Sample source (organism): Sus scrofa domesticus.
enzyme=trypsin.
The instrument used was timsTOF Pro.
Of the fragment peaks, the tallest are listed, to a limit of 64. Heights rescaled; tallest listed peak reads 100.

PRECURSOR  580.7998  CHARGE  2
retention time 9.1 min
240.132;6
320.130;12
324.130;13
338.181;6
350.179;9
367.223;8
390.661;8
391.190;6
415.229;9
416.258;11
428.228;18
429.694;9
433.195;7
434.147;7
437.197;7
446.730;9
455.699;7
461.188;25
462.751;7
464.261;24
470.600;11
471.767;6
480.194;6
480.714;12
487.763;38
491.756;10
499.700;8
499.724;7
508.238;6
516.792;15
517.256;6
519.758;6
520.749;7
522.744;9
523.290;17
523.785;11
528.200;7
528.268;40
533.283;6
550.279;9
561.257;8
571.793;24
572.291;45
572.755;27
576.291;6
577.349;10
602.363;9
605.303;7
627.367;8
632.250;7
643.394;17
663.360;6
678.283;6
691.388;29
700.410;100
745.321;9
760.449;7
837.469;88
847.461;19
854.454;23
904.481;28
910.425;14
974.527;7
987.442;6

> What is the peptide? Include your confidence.
DAHHGNLQIR - 99%

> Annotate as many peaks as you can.
416.258: y_3; 643.394: y_5; 700.410: y_6; 837.469: y_7; 974.527: y_8; 487.763: y_8(2+); 523.290: y_9(2+); 324.130: b_3; 461.188: b_4; 632.250: b_6; 437.197: b_8(2+); 433.195: a_4; 571.793: parent-H2O(2+); 572.291: parent-NH3(2+)

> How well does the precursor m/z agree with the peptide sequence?
Against the calculated m/z of 580.7996, the error is +0.3 ppm.